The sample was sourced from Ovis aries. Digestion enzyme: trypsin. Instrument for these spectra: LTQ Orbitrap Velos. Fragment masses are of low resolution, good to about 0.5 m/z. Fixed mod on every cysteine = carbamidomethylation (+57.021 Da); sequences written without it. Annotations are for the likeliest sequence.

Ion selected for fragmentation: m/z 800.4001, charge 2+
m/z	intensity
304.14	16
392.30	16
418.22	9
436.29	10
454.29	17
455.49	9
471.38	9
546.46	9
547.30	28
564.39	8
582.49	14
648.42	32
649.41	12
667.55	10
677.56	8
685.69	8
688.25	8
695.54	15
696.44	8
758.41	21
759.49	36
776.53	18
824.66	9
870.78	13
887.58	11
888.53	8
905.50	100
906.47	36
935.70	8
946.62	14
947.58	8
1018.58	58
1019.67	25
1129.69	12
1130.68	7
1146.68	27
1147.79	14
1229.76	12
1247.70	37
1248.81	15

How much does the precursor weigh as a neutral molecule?
The m/z less the proton mass (1.00728), all multiplied by 2, is 1598.786 Da.

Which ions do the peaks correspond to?
304.14 [y2] | 547.30 [y4] | 648.42 [y5] | 776.53 [y6] | 905.50 [y7] | 1018.58 [y8] | 1146.68 [y9] | 1247.70 [y10] | 688.25 [y11 2+] | 454.29 [b4] | 582.49 [b5] | 695.54 [b6] | 824.66 [b7] | 758.41 [y6-H2O] | 887.58 [y7-H2O] | 1129.69 [y9-NH3] | 1229.76 [y10-H2O] | 436.29 [b4-H2O] | 564.39 [b5-H2O] | 677.56 [b6-H2O] | 935.70 [b8-NH3] | 667.55 [a6] | 649.41 [y5 13C] | 696.44 [b6 13C] | 906.47 [y7 13C] | 1019.67 [y8 13C] | 1130.68 [y9-NH3 13C] | 1147.79 [y9 13C] | 1248.81 [y10 13C]

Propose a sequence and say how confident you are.
  (-17.03)-QIKTQIEQTNEER: firm